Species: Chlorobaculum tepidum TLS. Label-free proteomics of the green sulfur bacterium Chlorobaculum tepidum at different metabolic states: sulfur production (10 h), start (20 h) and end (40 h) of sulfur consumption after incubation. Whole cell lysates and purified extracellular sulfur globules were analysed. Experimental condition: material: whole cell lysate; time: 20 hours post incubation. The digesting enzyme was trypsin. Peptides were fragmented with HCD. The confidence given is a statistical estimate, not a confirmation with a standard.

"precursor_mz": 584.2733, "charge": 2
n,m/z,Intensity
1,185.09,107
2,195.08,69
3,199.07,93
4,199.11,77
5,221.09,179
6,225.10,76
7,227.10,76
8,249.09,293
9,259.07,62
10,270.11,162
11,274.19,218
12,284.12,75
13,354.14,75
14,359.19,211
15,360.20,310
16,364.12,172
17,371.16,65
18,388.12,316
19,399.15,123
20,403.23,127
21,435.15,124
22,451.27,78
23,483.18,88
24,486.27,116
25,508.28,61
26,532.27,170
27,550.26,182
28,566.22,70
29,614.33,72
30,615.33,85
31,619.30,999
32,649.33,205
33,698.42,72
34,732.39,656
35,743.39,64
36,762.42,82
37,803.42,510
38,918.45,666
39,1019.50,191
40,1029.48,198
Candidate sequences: {"M(ox)TDALSEEVR as its M+1 isotope": "fairly high"}
Molecular formula: C46H79N13O20S | Bonds covered: 8 of 9 | Residues the ladder does not order: V9-R10
What each peak is:
b2-64 185.09
a2 221.09
b2 249.09
y2 274.19
b3 364.12
b4-64 371.16
y3 403.23
b4 435.15
y4 532.27
y5 619.30
y6 732.39
y7 803.42
y8 918.45
y9 1019.50